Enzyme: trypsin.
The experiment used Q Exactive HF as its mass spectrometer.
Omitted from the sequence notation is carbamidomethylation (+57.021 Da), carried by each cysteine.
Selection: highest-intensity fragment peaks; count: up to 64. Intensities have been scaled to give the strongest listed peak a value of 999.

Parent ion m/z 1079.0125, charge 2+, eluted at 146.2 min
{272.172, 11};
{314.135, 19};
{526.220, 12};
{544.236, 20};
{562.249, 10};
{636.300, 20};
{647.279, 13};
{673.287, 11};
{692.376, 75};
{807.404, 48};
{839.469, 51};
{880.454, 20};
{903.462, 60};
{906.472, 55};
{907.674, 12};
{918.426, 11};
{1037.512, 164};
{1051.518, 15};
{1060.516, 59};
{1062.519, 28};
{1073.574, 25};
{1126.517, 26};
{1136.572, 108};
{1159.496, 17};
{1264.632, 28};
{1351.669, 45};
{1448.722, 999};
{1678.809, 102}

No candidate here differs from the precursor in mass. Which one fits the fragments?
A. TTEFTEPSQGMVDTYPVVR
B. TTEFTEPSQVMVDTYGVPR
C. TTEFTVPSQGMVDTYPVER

B = TTEFTEPSQVMVDTYGVPR. Matched b and y ions stand at 5 for A, 10 for B and 1 for C.

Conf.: secure
Fragment annotation: y2 (272.172), b3-H2O (314.135), b5-H2O (562.249), y6 (692.376), y7 (807.404), y8 (906.472), y9 (1037.512), y10 (1136.572), y11 (1264.632), y12 (1351.669), y13 (1448.722), y15 (1678.809)